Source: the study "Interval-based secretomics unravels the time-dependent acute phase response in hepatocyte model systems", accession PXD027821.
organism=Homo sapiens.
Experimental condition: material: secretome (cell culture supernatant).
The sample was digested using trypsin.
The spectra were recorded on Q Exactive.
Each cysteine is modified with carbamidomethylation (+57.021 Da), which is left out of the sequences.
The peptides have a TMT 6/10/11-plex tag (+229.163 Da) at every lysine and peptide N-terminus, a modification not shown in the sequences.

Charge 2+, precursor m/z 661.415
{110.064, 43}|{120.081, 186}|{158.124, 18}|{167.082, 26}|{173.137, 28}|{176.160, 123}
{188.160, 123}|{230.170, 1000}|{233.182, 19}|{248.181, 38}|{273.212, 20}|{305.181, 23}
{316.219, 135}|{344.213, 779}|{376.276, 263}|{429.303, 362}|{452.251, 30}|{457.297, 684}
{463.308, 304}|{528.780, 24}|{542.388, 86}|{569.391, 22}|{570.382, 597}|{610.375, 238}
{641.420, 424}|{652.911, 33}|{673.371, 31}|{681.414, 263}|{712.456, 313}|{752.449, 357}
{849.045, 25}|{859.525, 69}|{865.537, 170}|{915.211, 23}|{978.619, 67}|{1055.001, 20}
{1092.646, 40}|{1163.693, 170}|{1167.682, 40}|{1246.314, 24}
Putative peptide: NLLAAFSK
Probability: 99%
Modifications: only the fixed ones
Formula: C56[13C]8H106N12[15N]2O15
Share of listed intensity explained: 87%
Cleavages seen: 7 of 7
Precursor neutral mass: 1320.815 Da
Stretches of unproven order: none
Explained peaks:
230.170 → intact tag
344.213 → b1
457.297 → b2
570.382 → b3
641.420 → b4
429.303 → a2
752.449 → y5
712.456 → b5
463.308 → y2
376.276 → y1
681.414 → y4
610.375 → y3
120.081 → immonium F
865.537 → y6
316.219 → a1
542.388 → a3
859.525 → b6
978.619 → y7